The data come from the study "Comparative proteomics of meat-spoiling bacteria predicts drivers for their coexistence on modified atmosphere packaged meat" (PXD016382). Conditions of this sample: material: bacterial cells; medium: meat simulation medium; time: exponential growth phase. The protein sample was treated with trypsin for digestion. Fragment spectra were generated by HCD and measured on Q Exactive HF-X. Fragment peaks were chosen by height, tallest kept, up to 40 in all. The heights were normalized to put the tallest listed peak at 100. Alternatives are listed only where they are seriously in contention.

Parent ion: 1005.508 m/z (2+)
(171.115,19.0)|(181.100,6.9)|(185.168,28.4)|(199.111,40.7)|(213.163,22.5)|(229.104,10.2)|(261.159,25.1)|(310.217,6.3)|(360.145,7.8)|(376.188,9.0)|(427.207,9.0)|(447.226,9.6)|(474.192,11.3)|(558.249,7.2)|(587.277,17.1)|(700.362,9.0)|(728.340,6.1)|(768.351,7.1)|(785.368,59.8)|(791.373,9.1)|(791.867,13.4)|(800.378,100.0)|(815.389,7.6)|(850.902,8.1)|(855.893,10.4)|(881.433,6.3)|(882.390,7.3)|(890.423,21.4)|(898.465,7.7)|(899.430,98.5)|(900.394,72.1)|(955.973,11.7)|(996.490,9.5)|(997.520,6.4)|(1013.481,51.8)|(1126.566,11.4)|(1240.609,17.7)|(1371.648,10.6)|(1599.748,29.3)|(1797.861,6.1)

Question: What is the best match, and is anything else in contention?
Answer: VLPTPMMNIIN[+0.9840]GGSHADNK
Match confidence: 0.99

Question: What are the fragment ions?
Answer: 171.115: internal PT-CO; 181.100: internal PT-H2O; 185.168: a2; 199.111: internal PT; 213.163: b2; 229.104: internal PM; 261.159: y2; 310.217: b3; 360.145: internal PMM; 376.188: y3; 427.207: internal PTPM; 447.226: y4; 474.192: internal PMMN; 558.249: internal PTPMM; 587.277: internal PMMNI; 700.362: internal PMMNII; 728.340: y7; 785.368: y8; 791.373: y15-H2O^2; 791.867: y15-NH3^2; 800.378: y15^2; 850.902: y16^2; 882.390: y9-H2O; 890.423: y17-H2O^2; 899.430: y17^2; 900.394: y9; 955.973: y18^2; 1013.481: y10; 1126.566: y11; 1240.609: y12; 1371.648: y13; 1599.748: y15; 1797.861: y17

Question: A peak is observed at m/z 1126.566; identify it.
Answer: m/z 1126.566 = y11; the last 11 residues (IINGGSHADNK), charge 1+.

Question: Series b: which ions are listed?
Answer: b2 and b3.

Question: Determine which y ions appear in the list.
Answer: y2, y3, y4, y7, y8, y9, y10, y11, y12, y13, y15, y16, y17 and y18.

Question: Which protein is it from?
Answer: Enolase (eno, A0A2R7ZY60, Carnobacterium divergens), residues 141 to 159.